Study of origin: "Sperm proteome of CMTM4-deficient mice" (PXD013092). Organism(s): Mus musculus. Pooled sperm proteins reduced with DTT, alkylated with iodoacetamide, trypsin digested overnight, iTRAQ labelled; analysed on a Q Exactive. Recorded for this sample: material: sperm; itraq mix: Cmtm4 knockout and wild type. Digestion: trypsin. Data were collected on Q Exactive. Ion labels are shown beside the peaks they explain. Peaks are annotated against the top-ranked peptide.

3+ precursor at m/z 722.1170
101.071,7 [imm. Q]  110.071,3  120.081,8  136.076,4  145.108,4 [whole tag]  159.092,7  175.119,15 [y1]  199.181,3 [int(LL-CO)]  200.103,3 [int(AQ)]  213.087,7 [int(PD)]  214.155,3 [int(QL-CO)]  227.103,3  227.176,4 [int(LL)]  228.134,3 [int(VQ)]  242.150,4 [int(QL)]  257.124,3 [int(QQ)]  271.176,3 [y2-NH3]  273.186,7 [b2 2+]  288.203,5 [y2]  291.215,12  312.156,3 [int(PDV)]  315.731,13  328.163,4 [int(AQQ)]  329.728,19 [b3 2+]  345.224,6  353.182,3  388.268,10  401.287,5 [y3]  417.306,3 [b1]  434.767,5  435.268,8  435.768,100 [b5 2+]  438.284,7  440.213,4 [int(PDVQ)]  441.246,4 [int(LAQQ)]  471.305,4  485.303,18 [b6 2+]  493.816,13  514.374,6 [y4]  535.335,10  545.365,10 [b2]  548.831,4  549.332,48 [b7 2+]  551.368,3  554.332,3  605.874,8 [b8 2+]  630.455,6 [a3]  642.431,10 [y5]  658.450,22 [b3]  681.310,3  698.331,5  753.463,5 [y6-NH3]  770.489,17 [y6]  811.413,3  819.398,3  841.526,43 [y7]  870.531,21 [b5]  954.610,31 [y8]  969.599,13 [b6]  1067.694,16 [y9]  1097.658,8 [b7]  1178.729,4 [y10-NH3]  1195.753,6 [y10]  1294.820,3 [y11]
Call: (itraq4)-K(itraq4)QLPDVQLLAQQLLLR
Match confidence: near certain
Calculated mass: 2163.3347 Da; Precursor error: -2.5 ppm; Source protein: Prostaglandin G/H synthase 1 (Ptgs1, P22437); Taxon: Mus musculus; Precursor neutral mass: 2163.329 Da; Order not shown by the fragments: P4-D5